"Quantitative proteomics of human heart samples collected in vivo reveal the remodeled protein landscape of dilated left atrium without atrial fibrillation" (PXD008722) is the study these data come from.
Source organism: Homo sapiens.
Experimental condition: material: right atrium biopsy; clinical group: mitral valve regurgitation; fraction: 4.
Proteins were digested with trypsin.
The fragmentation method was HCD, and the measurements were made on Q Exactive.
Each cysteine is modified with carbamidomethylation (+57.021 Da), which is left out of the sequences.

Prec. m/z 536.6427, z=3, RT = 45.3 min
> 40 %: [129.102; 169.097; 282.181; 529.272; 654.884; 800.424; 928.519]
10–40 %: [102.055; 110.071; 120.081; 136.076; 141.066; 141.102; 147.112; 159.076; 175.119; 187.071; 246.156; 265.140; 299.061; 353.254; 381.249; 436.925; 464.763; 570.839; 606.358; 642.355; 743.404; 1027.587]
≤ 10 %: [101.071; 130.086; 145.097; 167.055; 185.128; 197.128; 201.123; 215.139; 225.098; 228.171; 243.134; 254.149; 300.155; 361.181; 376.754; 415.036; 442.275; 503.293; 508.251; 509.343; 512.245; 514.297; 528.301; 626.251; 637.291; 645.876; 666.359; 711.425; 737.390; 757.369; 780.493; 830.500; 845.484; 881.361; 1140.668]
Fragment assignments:
ion	m/z
Q immonium	101.071
E immonium	102.055
int(PA-CO)	141.102
a2+	159.076
int(PA)	169.097
y1+	175.119
int(AL)	185.128
b2+	187.071
int(TL-H2O)	197.128
int(TL)	215.139
int(VK)	228.171
y4++	265.140
int(IPA)	282.181
b3+	300.155
int(PALV)	381.249
y12+++	436.925
y8++	464.763
int(PALVK)	509.343
y4-NH3+	512.245
y9++	514.297
y4+	529.272
y10++	570.839
y11++	606.358
y5+	642.355
y12-H2O++	645.876
y12++	654.884
y13++	711.425
y6+	743.404
y7+	800.424
y8+	928.519
y9+	1027.587
y10+	1140.668
Hits:
  ADIPALVKGTLPQER [very high]
Modified residues: none
Elemental formula: C71H122N20O22
Calculated mass: 1606.9043 Da
Precursor mass error: +1.3 ppm
Share of listed intensity explained: 69%
Cleavages seen: 11 of 14
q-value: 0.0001
Species: Homo sapiens
Neutral mass: 1606.906 Da
Order taken from the database: A1-D2, P12-E14